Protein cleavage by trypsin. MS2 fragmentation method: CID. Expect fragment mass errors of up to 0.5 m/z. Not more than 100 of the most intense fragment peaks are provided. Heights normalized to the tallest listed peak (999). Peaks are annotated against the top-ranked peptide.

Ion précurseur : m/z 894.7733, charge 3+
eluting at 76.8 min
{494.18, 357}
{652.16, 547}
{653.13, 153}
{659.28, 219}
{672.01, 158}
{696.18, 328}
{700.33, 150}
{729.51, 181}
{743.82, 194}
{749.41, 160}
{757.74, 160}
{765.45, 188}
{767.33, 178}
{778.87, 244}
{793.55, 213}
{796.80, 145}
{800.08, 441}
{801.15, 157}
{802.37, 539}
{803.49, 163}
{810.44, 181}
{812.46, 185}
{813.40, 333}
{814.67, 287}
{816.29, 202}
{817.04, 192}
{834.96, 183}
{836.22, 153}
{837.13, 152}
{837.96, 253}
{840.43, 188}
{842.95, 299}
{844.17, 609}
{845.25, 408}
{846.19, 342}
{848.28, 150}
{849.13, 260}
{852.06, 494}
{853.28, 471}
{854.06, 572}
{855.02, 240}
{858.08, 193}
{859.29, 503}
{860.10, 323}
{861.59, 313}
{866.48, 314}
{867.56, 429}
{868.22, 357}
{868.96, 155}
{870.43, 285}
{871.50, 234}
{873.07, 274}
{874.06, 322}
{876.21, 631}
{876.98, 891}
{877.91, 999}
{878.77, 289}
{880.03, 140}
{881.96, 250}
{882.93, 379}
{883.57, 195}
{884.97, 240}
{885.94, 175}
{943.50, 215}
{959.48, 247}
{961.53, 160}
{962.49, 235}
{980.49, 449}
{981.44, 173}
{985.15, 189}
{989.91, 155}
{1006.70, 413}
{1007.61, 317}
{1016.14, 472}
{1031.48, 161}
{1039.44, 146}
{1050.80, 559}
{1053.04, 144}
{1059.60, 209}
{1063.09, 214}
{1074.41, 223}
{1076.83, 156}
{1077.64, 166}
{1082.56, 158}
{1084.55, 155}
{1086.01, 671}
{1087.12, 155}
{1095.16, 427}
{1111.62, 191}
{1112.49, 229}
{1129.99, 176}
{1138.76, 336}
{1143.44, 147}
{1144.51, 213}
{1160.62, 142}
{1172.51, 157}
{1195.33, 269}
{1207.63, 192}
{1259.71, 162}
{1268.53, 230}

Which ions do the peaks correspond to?
y(4) (494.18); y(6) +SA (652.16); y(7) +I (765.45); y(8) +T (866.48); y(9) +N (980.49); y(12) +GAV (1207.63); y(22)++ (1111.62); b(11) (1172.51); b(16)++ (802.37); b(17)++ +V (852.06); b(19)++ +NT (959.48); b(20)++ +I (1016.14); b(21)++ +S (1059.60); b(22)++ +A (1095.16); b(23)++ +S (1138.76); b(25)++ or y(25)++ (1268.53); y(6) M+1 (653.13); y(9) M+1 (981.44)

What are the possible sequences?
{"FEALAAHDAFVESSGAVNTISASLM(ox)K": "99%"}

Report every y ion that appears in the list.
y4, y6, y7, y8, y9, y12 and y22.

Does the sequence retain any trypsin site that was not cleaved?
None were missed.

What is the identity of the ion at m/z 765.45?
The ion at m/z 765.45 is y(7), corresponding to the last 7 residues (ISASLMK), charge 1+.